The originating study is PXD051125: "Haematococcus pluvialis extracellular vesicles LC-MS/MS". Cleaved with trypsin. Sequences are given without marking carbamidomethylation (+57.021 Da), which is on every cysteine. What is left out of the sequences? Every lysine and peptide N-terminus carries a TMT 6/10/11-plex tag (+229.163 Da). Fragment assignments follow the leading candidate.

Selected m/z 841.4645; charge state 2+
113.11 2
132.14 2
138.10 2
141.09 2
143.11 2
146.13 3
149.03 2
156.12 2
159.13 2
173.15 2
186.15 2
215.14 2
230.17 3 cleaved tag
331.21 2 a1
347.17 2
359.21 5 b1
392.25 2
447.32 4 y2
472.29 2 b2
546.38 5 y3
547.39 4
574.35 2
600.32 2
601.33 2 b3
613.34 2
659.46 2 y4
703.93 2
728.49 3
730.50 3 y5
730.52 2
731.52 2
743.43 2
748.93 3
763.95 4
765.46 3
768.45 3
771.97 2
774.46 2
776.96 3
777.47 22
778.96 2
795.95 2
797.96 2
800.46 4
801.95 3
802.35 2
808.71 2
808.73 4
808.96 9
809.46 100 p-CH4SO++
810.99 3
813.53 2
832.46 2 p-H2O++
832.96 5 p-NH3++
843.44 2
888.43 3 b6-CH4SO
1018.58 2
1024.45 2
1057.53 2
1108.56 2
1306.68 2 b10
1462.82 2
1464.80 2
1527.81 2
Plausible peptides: {"EIEGM[+15.9949]M[+15.9949]AIVAK": "90%"}
PTMs: oxidation on M5 and oxidation on M6
Molecular formula: C67[13C]8H130N14[15N]2O22S2
Theoretical neutral mass: 1680.9196 Da
Explained intensity: 50%
Bonds covered: 8 of 10